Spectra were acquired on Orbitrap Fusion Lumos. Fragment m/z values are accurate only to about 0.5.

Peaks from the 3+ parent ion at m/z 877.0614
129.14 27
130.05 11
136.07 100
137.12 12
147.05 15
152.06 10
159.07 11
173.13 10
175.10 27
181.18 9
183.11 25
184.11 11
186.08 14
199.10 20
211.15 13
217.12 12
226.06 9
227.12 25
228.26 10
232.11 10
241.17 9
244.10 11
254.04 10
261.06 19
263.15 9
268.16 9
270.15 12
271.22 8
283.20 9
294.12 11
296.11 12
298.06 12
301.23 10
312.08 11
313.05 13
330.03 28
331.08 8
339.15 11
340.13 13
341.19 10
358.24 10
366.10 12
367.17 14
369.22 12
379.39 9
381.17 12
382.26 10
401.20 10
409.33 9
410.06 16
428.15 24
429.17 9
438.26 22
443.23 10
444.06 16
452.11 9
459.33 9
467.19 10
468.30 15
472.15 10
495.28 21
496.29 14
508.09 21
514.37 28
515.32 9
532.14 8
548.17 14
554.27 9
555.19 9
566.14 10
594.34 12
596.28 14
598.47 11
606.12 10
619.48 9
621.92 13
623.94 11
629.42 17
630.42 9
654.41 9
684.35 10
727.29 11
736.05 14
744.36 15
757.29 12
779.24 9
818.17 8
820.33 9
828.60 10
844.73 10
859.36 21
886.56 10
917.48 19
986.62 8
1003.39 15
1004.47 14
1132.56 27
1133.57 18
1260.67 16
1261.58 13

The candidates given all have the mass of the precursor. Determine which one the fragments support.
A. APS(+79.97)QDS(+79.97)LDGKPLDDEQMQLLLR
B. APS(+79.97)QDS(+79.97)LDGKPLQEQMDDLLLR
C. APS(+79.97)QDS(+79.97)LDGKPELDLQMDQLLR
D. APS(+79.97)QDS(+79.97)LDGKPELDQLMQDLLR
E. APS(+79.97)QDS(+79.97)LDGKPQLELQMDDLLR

B; APS(+79.97)QDS(+79.97)LDGKPLQEQMDDLLLR. Matched b and y ions stand at 9 for A, 13 for B, 7 for C, 6 for D and 7 for E.

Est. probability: 99%
Identified fragments: 175.10 is y1; 401.20 is y3; 514.37 is y4; 629.42 is y5; 744.36 is y6; 1132.56 is y9; 1260.67 is y10; 736.05 is y12++; 828.60 is y14++; 859.36 is b7; 270.15 is y2-H2O; 844.73 is prec-H3PO4+++; 515.32 is y4 isotope; 1133.57 is y9 isotope; 1261.58 is y10 isotope